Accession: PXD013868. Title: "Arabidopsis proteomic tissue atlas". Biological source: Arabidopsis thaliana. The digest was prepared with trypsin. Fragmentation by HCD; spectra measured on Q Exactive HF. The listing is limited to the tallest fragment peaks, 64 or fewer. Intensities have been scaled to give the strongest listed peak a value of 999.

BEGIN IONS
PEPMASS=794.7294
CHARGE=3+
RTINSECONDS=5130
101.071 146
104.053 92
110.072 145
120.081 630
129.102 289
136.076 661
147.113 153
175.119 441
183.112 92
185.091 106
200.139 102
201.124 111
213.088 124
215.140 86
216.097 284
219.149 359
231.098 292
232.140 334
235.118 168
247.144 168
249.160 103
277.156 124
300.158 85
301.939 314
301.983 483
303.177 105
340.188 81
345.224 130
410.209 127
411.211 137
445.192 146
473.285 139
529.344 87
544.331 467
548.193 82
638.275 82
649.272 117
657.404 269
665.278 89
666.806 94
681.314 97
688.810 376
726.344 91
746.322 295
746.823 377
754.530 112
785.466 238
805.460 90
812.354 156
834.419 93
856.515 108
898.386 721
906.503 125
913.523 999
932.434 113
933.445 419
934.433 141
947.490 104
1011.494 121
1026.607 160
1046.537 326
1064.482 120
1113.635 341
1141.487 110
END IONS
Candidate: HPGAGNFMSNQQSLGAQLAQLGR
Conf.: near certain
Also possible: nothing close
Modified residues: none
Molecular formula: C100H160N34O32S
Monoisotopic mass: 2381.1659 Da
Bonds covered: 15 of 22
Order not shown by the fragments: H1-P2, G3-F7, S9-Q11
Assigned peaks:
mz,ion
101.071,immonium Q
104.053,immonium M
110.072,immonium H
120.081,immonium F
175.119,y1
232.140,y2
235.118,b2
345.224,y3
473.285,y4
544.331,y5
657.404,y6
681.314,b7
785.466,y7
812.354,b8
856.515,y8
913.523,y9
1026.607,y10
1113.635,y11
1141.487,b11